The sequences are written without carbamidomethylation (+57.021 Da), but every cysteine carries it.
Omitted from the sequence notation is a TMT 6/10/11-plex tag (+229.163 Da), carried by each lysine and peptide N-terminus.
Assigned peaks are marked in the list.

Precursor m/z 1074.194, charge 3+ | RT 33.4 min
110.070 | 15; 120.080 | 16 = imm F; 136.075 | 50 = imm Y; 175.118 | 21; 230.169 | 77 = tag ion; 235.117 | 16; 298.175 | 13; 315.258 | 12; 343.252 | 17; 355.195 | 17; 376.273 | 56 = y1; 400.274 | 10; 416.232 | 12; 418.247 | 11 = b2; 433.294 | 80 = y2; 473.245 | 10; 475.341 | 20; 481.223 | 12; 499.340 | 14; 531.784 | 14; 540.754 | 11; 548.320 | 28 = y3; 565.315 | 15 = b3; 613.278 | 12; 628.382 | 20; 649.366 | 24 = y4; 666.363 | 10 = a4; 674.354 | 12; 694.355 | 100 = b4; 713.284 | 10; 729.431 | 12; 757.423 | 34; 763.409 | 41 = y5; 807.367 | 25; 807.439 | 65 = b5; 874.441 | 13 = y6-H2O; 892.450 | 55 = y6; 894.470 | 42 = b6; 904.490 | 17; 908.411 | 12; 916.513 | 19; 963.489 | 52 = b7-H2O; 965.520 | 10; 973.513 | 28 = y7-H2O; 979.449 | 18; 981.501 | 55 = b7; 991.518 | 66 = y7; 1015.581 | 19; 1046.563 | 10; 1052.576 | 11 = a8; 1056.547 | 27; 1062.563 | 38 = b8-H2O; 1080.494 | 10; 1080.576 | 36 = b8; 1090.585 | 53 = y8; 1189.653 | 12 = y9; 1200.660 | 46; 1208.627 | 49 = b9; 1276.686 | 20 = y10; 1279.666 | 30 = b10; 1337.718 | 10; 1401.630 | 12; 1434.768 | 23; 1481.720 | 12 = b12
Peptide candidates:
1. STFEISSVQASDEGNYSVVVENTDGK - strong, 95%
Modified residues: only the fixed ones | Formula: C132[13C]8H220N32[15N]2O52 | Calculated mass: 3219.5825 Da | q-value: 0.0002 | Stretches of unproven order: S1-T2, S11-D12, E13-Y16

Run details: Proteolytic enzyme: trypsin. How were the ions fragmented? By HCD.